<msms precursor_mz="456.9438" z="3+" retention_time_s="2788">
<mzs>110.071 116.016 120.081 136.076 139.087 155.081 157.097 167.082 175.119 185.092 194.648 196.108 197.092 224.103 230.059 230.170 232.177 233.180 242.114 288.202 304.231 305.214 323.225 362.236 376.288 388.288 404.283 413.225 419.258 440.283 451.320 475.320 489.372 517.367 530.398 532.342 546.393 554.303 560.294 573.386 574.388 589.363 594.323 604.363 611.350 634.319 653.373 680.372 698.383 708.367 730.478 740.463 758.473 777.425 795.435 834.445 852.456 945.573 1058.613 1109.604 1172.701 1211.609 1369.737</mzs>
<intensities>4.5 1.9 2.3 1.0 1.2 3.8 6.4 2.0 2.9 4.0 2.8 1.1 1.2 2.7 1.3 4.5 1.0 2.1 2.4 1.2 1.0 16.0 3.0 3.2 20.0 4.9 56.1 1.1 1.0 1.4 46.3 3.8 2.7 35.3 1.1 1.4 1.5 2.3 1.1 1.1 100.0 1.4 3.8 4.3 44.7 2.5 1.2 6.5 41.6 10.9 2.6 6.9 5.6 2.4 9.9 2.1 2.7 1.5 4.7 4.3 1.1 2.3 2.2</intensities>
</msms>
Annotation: y1 = 451.320; y2 = 611.350; y3 = 698.383; y4 = 795.435; y5 = 852.456; b1 = 404.283; b2 = 517.367; b3 = 574.388; b5 = 758.473; y2-NH3 = 594.323; y3-H2O = 680.372; y4-H2O = 777.425; y5-H2O = 834.445; b5-H2O = 740.463; a1 = 376.288; a2 = 489.372; a3 = 546.393; a5 = 730.478; int. GP = 155.081; int. PS-CO = 157.097; int. PS-H2O = 167.082; int. PS = 185.092; int. GPS-H2O = 224.103; int. GPS = 242.114; cleaved tag = 305.214
Top candidate: [TMTpro]-VLGPSC[Carbamidomethyl]K[TMTpro]
ID confidence: very high
PTMs: a TMTpro tag on the N-terminus, carbamidomethylation on C6 and a TMTpro tag on K7 | Organism: Rattus norvegicus | Neutral mass: 1367.810 Da | Order taken from the database: none

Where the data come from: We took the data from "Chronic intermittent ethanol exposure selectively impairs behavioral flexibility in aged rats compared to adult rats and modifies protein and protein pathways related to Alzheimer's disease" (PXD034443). Species of origin: Rattus norvegicus. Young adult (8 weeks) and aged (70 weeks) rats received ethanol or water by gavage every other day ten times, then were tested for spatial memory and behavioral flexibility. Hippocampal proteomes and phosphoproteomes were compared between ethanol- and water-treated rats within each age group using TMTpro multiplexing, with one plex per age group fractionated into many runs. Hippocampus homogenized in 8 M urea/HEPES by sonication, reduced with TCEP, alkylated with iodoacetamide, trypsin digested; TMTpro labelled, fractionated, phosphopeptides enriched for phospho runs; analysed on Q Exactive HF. The sample: material: hippocampus; time: young adult (8 weeks old at start); tmt mix: ethanol gavage and water gavage rats; fraction: 16. Digestion was done with trypsin. Spectra were acquired on Q Exactive HF.